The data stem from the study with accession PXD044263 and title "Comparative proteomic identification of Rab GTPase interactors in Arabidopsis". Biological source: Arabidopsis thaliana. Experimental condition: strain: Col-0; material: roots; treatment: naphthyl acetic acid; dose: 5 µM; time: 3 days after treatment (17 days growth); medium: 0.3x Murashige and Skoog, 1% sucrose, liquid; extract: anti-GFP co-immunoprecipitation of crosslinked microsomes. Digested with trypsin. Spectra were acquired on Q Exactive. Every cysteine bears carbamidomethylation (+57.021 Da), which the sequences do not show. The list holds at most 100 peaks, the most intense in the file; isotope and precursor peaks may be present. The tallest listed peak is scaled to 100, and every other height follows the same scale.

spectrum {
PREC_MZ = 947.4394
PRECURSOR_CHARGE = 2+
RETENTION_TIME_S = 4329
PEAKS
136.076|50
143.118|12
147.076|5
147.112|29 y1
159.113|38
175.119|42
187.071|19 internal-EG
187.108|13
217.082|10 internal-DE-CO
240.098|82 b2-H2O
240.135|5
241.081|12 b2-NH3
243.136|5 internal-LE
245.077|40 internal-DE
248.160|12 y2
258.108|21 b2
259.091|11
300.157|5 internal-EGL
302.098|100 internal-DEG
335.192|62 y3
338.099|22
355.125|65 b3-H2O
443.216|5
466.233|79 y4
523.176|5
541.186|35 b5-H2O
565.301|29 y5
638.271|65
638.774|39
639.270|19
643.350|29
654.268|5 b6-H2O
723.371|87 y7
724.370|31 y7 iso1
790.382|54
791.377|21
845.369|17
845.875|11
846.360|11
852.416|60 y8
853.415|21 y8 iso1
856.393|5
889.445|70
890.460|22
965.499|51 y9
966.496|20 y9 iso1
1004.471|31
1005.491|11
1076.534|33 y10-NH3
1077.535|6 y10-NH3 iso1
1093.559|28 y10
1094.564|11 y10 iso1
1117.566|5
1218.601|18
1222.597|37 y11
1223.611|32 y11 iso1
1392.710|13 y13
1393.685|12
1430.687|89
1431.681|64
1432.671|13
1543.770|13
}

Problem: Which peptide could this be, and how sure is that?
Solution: EQDEGLEQLEGTVMSTK
Estimated confidence: secure, 99%
Alternative assignments: none